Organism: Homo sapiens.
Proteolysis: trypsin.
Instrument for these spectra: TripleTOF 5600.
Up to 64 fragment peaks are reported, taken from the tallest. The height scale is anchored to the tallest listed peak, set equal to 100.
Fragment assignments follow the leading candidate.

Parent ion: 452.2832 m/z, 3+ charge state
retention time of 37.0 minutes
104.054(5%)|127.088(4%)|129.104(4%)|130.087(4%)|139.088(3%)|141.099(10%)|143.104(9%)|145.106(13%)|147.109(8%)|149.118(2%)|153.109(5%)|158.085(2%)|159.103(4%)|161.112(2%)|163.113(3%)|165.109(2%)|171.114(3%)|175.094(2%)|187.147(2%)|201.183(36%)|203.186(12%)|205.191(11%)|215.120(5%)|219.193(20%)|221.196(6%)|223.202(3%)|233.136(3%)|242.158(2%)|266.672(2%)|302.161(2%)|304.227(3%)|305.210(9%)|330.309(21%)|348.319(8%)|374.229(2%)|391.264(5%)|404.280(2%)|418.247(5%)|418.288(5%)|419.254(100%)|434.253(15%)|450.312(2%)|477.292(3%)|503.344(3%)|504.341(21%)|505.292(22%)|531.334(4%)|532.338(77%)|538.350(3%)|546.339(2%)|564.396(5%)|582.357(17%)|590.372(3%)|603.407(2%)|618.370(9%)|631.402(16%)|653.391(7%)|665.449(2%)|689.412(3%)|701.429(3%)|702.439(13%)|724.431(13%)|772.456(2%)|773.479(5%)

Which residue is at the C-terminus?
K (lysine).

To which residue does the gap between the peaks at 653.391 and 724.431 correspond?
A difference of 71.040 is observed; it matches alanine (A), residue mass 71.037.

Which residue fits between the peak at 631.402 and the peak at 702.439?
A difference of 71.037 is observed; it matches alanine (A), residue mass 71.037.

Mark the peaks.
ion	m/z
y2 +MK(+304.21)	582.357
y3 +A	653.391
y4 +A	724.431
b1 +(+304.21)-N	419.254
b2 +I	532.338
b3 +V	631.402
b4 +A	702.439
b5 +A	773.479
a1	391.264
a2	504.341
a3	603.407
imm. M	104.054
intact tag	305.210

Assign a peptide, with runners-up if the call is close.
(+304.21)-NIVAAMK(+304.21)
Reliability: 0.98

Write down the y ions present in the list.
y2, y3 and y4.

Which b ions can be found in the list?
b1, b2, b3, b4 and b5.

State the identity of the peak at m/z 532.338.
Identity of m/z 532.338: b2 - the first 2 residues (NI), charge 1+.

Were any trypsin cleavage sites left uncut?
None.